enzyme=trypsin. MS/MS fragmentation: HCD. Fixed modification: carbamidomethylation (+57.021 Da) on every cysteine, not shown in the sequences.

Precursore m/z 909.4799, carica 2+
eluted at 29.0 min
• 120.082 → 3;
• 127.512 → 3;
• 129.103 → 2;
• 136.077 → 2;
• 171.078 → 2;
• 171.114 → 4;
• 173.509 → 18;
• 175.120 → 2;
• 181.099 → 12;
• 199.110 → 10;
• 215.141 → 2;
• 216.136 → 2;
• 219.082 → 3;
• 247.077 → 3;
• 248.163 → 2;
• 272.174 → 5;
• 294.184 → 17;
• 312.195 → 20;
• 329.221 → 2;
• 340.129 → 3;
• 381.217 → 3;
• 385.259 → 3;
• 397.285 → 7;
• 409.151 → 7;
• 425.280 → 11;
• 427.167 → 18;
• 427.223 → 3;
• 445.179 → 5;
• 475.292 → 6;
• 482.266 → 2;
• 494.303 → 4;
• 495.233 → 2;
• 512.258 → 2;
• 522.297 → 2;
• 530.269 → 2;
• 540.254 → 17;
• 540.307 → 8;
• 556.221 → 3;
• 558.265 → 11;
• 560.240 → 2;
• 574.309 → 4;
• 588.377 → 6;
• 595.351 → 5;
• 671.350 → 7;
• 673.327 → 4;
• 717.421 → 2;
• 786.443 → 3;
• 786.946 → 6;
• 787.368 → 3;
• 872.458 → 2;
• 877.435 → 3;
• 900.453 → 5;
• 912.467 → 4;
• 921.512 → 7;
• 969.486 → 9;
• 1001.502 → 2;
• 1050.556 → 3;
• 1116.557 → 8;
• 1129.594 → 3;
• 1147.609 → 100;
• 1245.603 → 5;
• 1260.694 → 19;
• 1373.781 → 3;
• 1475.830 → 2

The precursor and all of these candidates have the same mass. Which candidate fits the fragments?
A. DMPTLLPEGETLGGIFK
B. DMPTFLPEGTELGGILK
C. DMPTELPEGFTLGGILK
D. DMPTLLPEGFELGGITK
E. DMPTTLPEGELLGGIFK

DMPTLLPEGFELGGITK, listed as D.

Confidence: almost certain, 99%
Labelled peaks:
1147.609  y11
312.195  internal-PTL
1260.694  y12
427.167  b4-H2O
294.184  internal-PTL-H2O
540.254  b5-H2O
181.099  internal-PT-H2O
425.280  internal-PTLL
558.265  b5
199.110  internal-PT
671.350  b6
921.512  y9
475.292  y5
588.377  y6
786.946  y15++ M+1
445.179  b4
574.309  y11++
171.114  internal-LG
673.327  internal-PEGFEL
786.443  y15++
247.077  b2
1373.781  y13
219.082  a2
120.082  immonium F
1050.556  y10
1129.594  y11-H2O
530.269  a5
248.163  y2
717.421  y7
560.240  internal-PEGFE
129.103  y1-H2O
215.141  internal-TL